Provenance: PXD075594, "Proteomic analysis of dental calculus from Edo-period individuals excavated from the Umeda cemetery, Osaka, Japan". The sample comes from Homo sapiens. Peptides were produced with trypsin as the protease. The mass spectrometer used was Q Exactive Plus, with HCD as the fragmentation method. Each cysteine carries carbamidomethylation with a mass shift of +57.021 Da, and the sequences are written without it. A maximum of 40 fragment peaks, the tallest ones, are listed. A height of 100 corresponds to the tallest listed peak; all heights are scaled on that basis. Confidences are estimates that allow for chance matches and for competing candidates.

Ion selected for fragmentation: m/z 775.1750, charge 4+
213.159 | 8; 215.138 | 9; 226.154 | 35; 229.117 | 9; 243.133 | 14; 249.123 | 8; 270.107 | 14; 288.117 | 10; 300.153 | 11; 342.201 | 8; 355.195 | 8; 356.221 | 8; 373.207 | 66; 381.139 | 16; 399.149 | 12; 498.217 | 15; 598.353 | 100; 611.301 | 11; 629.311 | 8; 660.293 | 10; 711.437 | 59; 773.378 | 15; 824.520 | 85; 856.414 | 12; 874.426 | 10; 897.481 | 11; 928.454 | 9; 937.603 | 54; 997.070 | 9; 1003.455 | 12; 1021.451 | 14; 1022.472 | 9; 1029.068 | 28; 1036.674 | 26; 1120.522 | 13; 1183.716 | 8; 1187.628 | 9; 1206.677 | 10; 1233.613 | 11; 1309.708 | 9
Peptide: VAEGTQ[+0.9840]VLELPFKGDDITM[+15.9949]VLILPKPEK (prob. 75%); VAEGTQVLELPFKGDDITM[+15.9949]VLILPKPEK as its M+1 isotope (prob. 10%); something else (prob. 15%)
Either deamidation, or the instrument picked a heavier isotope.
Protein match: Antithrombin-III (SERPINC1, P01008) | Residues: 295-322 | Protein's organism: Homo sapiens | Precursor neutral mass: 3096.671 Da
Peak labels under the best match:
373.207,y3
598.353,y5
711.437,y6
356.221,y6(2+)
824.520,y7
937.603,y8
1036.674,y9
1183.716,y10
1029.068,y18(2+)
1206.677,y21(2+)
300.153,b3
928.454,b9
355.195,y3-H2O
997.070,y18-CH4SO(2+)
213.159,internal-VL
215.138,internal-IT
226.154,internal-PK
229.117,internal-Q[+0.9840]V
243.133,internal-LE
270.107,internal-EGT-H2O
288.117,internal-EGT
342.201,internal-Q[+0.9840]VL
660.293,internal-PFKGDD